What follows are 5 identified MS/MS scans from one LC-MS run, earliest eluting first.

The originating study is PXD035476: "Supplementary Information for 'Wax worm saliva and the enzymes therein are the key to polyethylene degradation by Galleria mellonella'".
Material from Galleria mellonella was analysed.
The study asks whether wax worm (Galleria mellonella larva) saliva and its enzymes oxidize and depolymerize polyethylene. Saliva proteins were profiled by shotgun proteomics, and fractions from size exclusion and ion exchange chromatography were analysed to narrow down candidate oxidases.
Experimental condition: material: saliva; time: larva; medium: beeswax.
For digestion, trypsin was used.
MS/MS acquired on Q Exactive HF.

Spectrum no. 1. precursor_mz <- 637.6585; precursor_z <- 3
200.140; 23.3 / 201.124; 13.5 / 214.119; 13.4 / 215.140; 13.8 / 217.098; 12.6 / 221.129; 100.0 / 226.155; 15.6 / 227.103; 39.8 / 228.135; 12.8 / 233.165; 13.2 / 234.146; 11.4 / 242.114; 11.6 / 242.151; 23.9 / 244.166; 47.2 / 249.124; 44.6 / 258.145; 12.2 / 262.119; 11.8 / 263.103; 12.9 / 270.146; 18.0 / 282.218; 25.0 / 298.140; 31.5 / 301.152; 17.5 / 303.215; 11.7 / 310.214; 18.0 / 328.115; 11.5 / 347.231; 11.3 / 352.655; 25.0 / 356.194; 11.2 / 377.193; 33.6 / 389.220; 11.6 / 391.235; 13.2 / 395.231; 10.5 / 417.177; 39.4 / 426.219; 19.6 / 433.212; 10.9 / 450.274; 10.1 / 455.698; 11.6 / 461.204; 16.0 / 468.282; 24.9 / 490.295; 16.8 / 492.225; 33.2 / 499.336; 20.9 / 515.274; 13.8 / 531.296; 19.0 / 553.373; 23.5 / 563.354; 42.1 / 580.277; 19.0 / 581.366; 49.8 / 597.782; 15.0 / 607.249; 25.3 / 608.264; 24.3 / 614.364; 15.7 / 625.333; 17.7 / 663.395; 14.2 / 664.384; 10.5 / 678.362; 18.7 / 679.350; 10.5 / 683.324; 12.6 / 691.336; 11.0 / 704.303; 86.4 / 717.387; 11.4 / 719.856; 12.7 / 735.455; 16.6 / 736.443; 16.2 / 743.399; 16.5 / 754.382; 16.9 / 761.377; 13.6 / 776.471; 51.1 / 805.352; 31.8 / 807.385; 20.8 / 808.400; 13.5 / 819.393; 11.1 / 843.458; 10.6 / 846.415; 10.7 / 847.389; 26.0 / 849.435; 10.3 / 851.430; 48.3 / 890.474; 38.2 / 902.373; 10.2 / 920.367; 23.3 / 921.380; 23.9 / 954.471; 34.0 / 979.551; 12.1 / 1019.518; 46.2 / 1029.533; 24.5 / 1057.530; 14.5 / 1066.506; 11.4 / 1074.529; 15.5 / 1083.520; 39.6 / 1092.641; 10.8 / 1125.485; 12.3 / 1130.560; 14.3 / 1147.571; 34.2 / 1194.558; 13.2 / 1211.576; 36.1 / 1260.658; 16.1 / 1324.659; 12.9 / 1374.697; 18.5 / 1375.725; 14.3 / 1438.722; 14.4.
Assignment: FNNWREPIPEAYFPK selected as M+3, 0.90
Modified residues: none
Bond coverage: 7 of 14
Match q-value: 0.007
Annotated peaks: y7 (851.430); y2 (244.166); p²⁺ (954.471); b6 (847.389); a8 (1029.533); y7²⁺ (426.219); y9²⁺ (531.296); y5 (625.333); y6 (754.382); y2-H2O (226.155); b8 (1057.530); y3 (391.235); b2 (262.119); a6 (819.393)

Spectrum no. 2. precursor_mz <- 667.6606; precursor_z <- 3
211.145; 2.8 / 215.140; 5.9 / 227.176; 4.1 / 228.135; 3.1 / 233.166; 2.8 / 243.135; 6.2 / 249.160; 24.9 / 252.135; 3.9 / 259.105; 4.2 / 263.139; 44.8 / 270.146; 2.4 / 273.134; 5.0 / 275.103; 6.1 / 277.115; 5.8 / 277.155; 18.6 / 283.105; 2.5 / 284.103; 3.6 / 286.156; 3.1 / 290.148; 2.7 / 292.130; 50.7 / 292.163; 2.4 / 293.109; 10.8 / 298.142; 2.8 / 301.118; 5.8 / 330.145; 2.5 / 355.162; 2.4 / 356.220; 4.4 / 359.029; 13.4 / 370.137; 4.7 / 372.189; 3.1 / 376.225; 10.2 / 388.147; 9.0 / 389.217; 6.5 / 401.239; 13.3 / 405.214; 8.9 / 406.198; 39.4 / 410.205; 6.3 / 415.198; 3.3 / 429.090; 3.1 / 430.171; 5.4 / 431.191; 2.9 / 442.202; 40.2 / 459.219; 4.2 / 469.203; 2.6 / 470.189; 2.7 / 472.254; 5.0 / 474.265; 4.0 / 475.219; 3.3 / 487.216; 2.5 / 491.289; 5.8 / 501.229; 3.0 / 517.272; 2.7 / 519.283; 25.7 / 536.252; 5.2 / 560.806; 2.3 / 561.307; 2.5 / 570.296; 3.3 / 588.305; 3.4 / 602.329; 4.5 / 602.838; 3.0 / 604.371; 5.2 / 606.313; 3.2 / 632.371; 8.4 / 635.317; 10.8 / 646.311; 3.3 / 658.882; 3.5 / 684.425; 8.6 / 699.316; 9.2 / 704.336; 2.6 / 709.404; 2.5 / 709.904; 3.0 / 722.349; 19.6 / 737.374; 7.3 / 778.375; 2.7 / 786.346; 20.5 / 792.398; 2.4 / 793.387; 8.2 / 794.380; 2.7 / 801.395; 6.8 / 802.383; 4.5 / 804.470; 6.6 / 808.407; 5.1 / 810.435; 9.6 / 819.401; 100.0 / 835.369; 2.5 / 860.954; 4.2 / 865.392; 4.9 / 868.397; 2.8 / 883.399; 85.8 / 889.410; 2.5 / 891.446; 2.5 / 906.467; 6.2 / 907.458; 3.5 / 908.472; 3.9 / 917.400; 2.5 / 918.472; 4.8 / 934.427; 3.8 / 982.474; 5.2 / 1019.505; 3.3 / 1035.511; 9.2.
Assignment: IYELLSN[+0.9840]GQVPSYM[+15.9949]VDR, 0.95
Modified residues: deamidation on N7 and oxidation on M14
Bond coverage: 12 of 16
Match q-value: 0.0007
Annotated peaks: y7-CH4SO (819.401); y7 (883.399); y7²⁺ (442.202); b3 (406.198); b4 (519.283); a2 (249.160); y6 (786.346); y6-CH4SO (722.349); b2 (277.155); y5-CH4SO (635.317); y5 (699.316); internal SN[+0.9840]GQ (388.147); b5 (632.371); y3 (389.217); y7-CH4SO²⁺ (410.205); a4 (491.289); y4 (536.252); a5 (604.371); y8 (982.474); y4-CH4SO (472.254); y7-H2O (865.392); y8-CH4SO (918.472); internal ELL (356.220); b9 (1019.505); y3-NH3 (372.189); y2 (290.148); b8 (891.446)

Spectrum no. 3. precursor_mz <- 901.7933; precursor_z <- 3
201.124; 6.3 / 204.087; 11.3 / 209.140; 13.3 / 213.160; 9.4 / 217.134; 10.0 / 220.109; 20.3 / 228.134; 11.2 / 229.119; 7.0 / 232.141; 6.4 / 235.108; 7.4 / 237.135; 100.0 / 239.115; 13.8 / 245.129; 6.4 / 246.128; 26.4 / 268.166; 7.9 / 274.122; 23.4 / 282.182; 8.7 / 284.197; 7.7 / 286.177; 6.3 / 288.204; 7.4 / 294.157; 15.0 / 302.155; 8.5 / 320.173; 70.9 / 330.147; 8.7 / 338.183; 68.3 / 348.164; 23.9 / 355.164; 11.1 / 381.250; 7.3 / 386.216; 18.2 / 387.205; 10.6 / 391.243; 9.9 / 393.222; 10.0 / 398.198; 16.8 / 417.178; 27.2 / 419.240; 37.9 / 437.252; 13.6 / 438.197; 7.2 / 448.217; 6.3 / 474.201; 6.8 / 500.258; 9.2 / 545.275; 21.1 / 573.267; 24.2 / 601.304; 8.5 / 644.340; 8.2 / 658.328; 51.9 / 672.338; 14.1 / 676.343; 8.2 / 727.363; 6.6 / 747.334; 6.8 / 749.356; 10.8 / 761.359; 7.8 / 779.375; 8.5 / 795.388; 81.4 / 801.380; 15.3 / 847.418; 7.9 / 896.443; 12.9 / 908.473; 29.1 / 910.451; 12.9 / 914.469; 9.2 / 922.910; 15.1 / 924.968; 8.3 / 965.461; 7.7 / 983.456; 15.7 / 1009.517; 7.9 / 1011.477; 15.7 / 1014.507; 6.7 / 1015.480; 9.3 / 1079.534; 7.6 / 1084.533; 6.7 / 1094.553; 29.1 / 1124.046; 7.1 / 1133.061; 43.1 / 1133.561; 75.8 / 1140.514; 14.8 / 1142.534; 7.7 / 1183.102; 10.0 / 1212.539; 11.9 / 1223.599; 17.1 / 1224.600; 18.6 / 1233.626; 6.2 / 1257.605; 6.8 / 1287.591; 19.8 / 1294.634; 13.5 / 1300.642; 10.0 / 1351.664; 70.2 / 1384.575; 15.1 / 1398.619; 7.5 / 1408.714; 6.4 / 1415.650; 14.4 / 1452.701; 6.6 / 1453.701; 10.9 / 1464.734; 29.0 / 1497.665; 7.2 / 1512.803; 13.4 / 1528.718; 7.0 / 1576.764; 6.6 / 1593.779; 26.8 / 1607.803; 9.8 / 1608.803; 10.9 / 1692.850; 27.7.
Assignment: VHTVPFGDGVVELGAEWIHGTNPNR selected as M+2, 0.99
Modified residues: none
Bond coverage: 19 of 24
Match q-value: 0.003
Annotated peaks: b2 (237.135); y7 (795.388); y21²⁺ isotope (1133.561); b3-H2O (320.173); y12 (1351.664); b3 (338.183); y6 (658.328); y21²⁺ (1133.061); b4-H2O (419.240); y9 (1094.553); y8 (908.473); y13 (1464.734); y15 (1692.850); internal PFGD (417.178); y14 (1593.779); internal PFGDGV (573.267); y23-NH3²⁺ (1224.600); y3 (386.216); y10 (1223.599); y7²⁺ (398.198); internal HT (239.115); b4 (437.252); y11 (1294.634); a2 (209.140); b9 (910.451); b16 isotope (1608.803); internal PF-CO (217.134); b16 (1607.803); y4 (500.258); y5 (601.304); y17²⁺ (924.968); b10 (1009.517); y21-H2O²⁺ (1124.046); internal VE (229.119); internal PFGDG (474.201); y20²⁺ (1084.533); y14-NH3 (1576.764); internal PF (245.129); internal TV (201.124)

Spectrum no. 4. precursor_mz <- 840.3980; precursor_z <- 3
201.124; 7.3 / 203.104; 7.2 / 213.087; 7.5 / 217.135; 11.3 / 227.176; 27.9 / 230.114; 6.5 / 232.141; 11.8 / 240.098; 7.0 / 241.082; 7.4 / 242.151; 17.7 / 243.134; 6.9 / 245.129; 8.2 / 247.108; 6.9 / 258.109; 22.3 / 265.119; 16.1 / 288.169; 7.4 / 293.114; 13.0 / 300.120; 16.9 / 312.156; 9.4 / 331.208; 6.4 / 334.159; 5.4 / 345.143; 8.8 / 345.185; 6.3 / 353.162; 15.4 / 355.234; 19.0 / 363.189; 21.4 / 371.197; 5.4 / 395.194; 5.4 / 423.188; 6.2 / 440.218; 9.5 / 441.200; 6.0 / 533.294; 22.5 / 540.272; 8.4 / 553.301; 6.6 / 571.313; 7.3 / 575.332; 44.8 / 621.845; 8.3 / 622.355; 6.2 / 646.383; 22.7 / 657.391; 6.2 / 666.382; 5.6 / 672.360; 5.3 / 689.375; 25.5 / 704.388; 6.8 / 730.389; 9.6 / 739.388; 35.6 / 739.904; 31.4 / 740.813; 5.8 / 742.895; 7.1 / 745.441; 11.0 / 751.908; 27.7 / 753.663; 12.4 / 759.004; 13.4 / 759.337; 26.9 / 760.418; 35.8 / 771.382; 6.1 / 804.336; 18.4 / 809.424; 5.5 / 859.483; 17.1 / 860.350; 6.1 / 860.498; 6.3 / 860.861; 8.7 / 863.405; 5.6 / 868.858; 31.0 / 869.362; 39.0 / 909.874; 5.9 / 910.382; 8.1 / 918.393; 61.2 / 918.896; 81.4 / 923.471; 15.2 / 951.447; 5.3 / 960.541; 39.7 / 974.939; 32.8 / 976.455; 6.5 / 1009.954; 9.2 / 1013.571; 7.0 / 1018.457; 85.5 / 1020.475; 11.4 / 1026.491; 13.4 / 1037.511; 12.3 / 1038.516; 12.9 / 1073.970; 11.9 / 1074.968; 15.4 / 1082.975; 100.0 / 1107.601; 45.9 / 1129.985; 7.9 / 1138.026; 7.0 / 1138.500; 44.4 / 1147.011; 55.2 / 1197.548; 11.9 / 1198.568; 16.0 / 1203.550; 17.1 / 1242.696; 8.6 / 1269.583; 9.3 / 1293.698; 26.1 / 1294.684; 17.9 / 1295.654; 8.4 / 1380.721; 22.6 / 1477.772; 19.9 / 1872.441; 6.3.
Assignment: ILQESIVEEC[+57.0215]VC[+57.0215]NYANPFVGR and a sodium ion in place of a proton (+21.982 Da), position not fixed by the fragments, 0.90
Annotated peaks: y18²⁺ (1082.975); y17²⁺ (1018.457); y15²⁺ isotope (918.896); y15²⁺ (918.393); y19²⁺ (1147.011); y5 (575.332); y19-NH3²⁺ (1138.500); y14²⁺ isotope (869.362); y7 (760.418); y16²⁺ (974.939); y14²⁺ (868.858); b2 (227.176); y6 (689.375); internal QE (258.109); b3 (355.234); y13²⁺ (804.336); internal LQ (242.151); y20²⁺ (1203.550); y8 (923.471); y9 isotope (1038.516); y9 (1037.511); y10 (1197.548); y18-H2O²⁺ (1073.970); y2 (232.141); y9-NH3 (1020.475); internal PF-CO (217.135); y17-NH3²⁺ (1009.954); internal QES (345.143); internal PF (245.129); y15-NH3²⁺ isotope (910.382); y5²⁺ (288.169); b5 (571.313); internal SI (201.124); internal QE-H2O (240.098); b5-H2O (553.301); internal QE-CO (230.114); y3 (331.208); y6²⁺ (345.185); y14-NH3²⁺ (860.350); y15-NH3²⁺ (909.874); b6-H2O (666.382)

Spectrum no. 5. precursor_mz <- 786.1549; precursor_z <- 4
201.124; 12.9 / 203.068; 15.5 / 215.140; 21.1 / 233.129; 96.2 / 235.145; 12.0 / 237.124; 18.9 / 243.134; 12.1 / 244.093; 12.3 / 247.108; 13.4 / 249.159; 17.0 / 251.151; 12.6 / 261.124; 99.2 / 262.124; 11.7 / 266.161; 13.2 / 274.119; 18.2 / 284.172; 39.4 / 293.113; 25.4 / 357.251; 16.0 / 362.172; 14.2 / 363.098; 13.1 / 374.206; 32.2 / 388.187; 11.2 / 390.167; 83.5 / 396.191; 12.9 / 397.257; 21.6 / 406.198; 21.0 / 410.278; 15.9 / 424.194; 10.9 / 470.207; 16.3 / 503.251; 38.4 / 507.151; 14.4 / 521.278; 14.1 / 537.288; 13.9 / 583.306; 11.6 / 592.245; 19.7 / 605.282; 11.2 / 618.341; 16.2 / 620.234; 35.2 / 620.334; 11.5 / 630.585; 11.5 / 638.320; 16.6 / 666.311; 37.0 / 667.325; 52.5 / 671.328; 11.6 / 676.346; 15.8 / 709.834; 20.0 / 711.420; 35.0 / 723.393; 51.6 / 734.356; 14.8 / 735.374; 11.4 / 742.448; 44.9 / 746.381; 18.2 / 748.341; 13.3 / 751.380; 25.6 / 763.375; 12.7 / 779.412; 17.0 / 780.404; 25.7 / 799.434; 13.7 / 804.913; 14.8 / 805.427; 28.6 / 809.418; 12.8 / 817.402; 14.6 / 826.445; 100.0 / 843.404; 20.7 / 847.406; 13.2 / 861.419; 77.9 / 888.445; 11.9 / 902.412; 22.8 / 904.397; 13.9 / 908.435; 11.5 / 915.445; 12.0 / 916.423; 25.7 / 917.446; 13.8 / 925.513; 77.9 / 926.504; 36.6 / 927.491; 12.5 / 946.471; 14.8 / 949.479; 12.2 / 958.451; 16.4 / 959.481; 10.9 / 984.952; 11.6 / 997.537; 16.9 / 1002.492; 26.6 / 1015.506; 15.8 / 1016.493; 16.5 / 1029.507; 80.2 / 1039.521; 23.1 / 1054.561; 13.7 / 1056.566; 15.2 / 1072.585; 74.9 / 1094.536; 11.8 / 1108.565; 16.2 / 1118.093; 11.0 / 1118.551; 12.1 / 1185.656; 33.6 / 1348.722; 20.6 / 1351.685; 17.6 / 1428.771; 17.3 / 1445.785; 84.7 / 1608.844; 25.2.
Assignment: SDC[+57.0215]SGIKIPAPYEIYPYLFVDSNILHK selected as M+2, 0.99
Modified residues: carbamidomethylation on C3
Bond coverage: 19 of 26
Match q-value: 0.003
Annotated peaks: y7 (826.445); y12 (1445.785); internal PYE (390.167); b10 (1029.507); b8 (861.419); y8 (925.513); y9 (1072.585); y12²⁺ (723.393); y2 (284.172); internal PYEI (503.251); internal PYEIY (666.311); y24³⁺ (926.504); b6 (620.234); y6 (711.420); y10 (1185.656); internal IYP (374.206); y13 (1608.844); y3 (397.257); internal YEI (406.198); b8-H2O (843.404); y11 (1348.722); b13²⁺ (709.834); a6 (592.245); y12-NH3 (1428.771); b9 (958.451); b11-H2O (1108.565); internal KIPA (410.278); b2 (203.068); y13²⁺ (804.913); b5 (507.151); internal FVD (362.172); internal PYLF (521.278); y9-H2O (1054.561); b7 (748.341); y2-H2O (266.161); b3 (363.098); y7-NH3 (809.418); internal PYLFVD (735.374); internal YEI-H2O (388.187)